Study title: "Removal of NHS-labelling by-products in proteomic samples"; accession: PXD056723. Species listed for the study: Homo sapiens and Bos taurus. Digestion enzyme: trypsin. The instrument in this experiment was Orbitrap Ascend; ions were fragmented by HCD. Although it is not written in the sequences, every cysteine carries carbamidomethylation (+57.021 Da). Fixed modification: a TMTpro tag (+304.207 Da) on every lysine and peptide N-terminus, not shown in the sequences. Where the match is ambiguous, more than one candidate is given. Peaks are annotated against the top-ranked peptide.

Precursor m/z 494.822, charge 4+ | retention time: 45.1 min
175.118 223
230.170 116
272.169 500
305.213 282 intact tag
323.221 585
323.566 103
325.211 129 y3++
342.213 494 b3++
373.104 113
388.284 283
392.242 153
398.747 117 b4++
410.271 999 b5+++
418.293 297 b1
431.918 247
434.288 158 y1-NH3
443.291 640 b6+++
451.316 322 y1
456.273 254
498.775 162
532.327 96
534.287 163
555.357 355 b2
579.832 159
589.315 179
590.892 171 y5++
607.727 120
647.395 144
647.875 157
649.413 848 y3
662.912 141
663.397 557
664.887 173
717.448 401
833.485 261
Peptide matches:
  LHQLKVPTK (confidence 99%)
Elemental formula: C73[13C]21H161N17[15N]6O21
Theoretical neutral mass: 1975.2764 Da
Intensity explained: 48%
Cleavages seen: 7 of 8
Order taken from the database: P7-T8